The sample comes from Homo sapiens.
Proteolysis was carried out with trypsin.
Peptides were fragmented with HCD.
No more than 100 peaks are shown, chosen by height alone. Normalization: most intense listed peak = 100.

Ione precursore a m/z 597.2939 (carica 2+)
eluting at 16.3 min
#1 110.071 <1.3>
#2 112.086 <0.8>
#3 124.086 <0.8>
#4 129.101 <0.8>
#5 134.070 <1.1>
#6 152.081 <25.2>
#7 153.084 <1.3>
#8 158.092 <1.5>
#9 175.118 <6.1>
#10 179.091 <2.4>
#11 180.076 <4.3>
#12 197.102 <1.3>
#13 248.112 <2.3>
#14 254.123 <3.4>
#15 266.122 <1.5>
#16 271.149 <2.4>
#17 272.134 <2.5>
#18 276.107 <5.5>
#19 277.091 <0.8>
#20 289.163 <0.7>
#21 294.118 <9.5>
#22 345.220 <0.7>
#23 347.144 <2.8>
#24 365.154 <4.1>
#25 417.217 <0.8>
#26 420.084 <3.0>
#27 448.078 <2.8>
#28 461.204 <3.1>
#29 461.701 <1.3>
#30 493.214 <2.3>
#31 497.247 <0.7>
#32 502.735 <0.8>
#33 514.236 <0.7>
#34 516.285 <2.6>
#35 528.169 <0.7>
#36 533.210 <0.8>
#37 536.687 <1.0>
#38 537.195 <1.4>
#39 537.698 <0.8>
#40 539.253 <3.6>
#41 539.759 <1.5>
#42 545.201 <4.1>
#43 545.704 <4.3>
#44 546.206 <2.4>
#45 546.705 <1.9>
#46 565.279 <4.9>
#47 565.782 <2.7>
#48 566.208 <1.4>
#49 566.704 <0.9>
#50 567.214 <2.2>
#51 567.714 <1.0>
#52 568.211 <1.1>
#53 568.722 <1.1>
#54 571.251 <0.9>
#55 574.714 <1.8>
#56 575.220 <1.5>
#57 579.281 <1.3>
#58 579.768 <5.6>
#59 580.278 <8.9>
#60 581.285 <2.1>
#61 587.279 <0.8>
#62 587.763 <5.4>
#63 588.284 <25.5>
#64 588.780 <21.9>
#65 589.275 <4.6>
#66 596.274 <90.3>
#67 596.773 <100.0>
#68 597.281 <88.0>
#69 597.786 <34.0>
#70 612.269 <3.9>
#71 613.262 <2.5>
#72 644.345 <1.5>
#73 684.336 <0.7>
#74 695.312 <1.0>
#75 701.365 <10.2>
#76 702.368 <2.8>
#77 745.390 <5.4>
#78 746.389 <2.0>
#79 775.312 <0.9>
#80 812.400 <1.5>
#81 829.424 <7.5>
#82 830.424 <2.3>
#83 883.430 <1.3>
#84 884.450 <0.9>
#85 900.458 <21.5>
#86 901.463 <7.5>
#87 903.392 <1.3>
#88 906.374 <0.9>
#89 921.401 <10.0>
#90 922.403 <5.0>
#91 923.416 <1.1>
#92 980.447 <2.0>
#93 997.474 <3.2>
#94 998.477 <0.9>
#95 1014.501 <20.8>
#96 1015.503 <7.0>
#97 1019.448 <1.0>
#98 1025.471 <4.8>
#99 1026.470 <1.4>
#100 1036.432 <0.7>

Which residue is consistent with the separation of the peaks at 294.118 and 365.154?
The separation is 71.036, consistent with alanine (A) at residue mass 71.037.

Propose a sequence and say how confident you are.
(ac)-HNAQGQGNGLR - high

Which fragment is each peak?
y1 at 175.118 | y3 at 345.220 | y5 at 516.285 | y6 at 644.345 | y7 at 701.365 | y8 at 829.424 | y9 at 900.458 | y10 at 1014.501 | b1 at 180.076 | b2 at 294.118 | b3 at 365.154 | b4 at 493.214 | b9 at 906.374 | y1-NH3 at 158.092 | y7-NH3 at 684.336 | y8-NH3 at 812.400 | y9-NH3 at 883.430 | y10-NH3 at 997.474 | b2-H2O at 276.107 | b2-NH3 at 277.091 | b3-H2O at 347.144 | b5-NH3 at 533.210 | a1 at 152.081 | a2 at 266.122 | precursor-H2O++ at 588.284 | imm. H at 110.071 | imm. R-NH3 at 112.086 | a1 isotope at 153.084 | precursor-H2O++ isotope at 588.780 | y7 isotope at 702.368 | y8 isotope at 830.424 | y9 isotope at 901.463 | y10-NH3 isotope at 998.477 | y10 isotope at 1015.503

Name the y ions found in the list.
y1, y3, y5, y6, y7, y8, y9 and y10.